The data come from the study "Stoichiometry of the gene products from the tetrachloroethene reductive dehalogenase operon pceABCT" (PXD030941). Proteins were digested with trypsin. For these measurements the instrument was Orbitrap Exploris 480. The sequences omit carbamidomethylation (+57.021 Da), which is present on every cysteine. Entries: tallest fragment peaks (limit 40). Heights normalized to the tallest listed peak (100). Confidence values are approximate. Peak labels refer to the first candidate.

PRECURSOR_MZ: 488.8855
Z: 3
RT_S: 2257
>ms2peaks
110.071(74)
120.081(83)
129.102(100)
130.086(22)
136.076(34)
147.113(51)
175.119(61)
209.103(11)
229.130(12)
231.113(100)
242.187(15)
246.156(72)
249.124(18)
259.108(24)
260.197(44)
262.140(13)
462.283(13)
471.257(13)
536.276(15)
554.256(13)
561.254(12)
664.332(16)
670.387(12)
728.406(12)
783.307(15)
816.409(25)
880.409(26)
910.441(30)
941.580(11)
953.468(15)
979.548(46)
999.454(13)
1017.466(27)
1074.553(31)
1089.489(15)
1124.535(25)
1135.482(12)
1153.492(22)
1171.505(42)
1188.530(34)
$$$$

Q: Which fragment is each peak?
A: 147.113 [y1 +K] | 260.197 [y2 +I] | 536.276 [y4 +EM[Oxidation]] | 664.332 [y5 +Q] | 880.409 [y7 +SE] | 1017.466 [y8 +H] | 1188.530 [y10 +GN] | 129.102 [y1-H2O] | 130.086 [y1-NH3] | 242.187 [y2-H2O] | 816.409 [y7-CH4SO] | 953.468 [y8-CH4SO] | 999.454 [y8-H2O] | 1124.535 [y10-CH4SO] | 1171.505 [y10-NH3] | 259.108 [b2-H2O] | 783.307 [b7-H2O] | 249.124 [a2] | 110.071 [imm(H)] | 120.081 [imm(F)]

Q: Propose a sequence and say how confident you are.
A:
1) EFGNHSEQEM[Oxidation]IK, probability 99%